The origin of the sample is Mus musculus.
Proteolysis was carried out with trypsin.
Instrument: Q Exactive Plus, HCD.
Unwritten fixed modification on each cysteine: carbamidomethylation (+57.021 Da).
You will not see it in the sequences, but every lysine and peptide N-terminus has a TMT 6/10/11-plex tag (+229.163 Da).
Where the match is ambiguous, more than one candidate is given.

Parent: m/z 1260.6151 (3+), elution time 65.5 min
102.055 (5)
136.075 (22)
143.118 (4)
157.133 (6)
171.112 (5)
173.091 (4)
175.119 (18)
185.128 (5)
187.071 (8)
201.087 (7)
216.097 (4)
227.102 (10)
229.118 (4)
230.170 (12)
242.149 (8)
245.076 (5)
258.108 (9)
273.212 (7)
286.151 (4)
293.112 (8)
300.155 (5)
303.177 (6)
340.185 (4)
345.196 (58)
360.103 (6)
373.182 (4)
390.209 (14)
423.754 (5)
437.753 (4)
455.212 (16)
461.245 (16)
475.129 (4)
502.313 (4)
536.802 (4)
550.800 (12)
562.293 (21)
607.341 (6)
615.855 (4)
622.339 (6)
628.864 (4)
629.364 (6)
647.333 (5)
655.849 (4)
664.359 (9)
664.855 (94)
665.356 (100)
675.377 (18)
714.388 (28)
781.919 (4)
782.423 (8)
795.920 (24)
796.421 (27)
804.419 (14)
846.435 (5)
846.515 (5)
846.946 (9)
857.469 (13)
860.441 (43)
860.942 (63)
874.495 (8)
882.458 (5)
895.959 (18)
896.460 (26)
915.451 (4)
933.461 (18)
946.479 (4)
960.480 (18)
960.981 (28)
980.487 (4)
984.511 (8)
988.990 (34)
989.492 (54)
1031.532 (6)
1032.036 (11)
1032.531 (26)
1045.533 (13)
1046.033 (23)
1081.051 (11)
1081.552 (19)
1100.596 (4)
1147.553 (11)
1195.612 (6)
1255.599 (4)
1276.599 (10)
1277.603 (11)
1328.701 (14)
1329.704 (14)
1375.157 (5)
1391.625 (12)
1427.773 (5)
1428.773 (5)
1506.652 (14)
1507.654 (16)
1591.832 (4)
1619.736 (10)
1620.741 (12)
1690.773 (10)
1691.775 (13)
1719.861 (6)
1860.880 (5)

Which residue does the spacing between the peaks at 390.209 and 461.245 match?
With a residue mass of 71.037, alanine (A) matches the gap of 71.036.

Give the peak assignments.
b9(2+) M+1 at 665.36, b9(2+) at 664.86, b12(2+) M+1 at 860.94, b1 at 345.20, b15(2+) M+1 at 989.49, b12(2+) at 860.44, b15(2+) at 988.99, b10(2+) at 714.39, b14(2+) M+1 at 960.98, b11(2+) M+1 at 796.42, b13(2+) M+1 at 896.46, y9 at 1032.53, b11(2+) at 795.92, b16(2+) M+1 at 1046.03, immonium Y at 136.08, y5 at 562.29, b17(2+) M+1 at 1081.55, b13(2+) at 895.96, y6 at 675.38, y8 at 933.46, y1 at 175.12, b14(2+) at 960.48, y13 M+1 at 1507.65, internal-PELD at 455.21, y4 at 461.25, y7 at 804.42, b9 M+1 at 1329.70, y3 at 390.21, y13 at 1506.65, b9 at 1328.70, b16(2+) at 1045.53, b5-NH3 at 857.47, y15 M+1 at 1691.78, intact tag at 230.17, y14 M+1 at 1620.74, y12 at 1391.63, b7(2+) at 550.80, b17(2+) at 1081.05, y10 at 1147.55, y11 M+1 at 1277.60, y15 at 1690.77, internal-PE at 227.10, y11 at 1276.60, y14 at 1619.74, internal-AEG at 258.11, b3 at 664.36, internal-YE at 293.11, internal-EG at 187.07, b5 at 874.50, internal-GLA at 242.15, internal-EA at 201.09, b8(2+) at 607.34, internal-DDE at 360.10, internal-LA-CO at 157.13, b12 at 1719.86, y2 at 303.18, internal-DE at 245.08, b10 M+1 at 1428.77, internal-EGL at 300.16, internal-GL at 171.11, b10 at 1427.77, b3-NH3 at 647.33, immonium E at 102.06, internal-LA at 185.13, y17 at 1860.88, internal-LD at 229.12, internal-GL-CO at 143.12, internal-IPE at 340.19, y8-H2O at 915.45, internal-TA at 173.09, b7 at 1100.60, internal-SQ at 216.10, b15-NH3(2+) at 980.49, y3-NH3 at 373.18, b5(2+) at 437.75, y2-NH3 at 286.15, internal-DDED at 475.13, b9-H2O(2+) at 655.85

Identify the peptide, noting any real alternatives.
DYRPIPELDVYEAEGLALDDEDVEELTASQR (99%)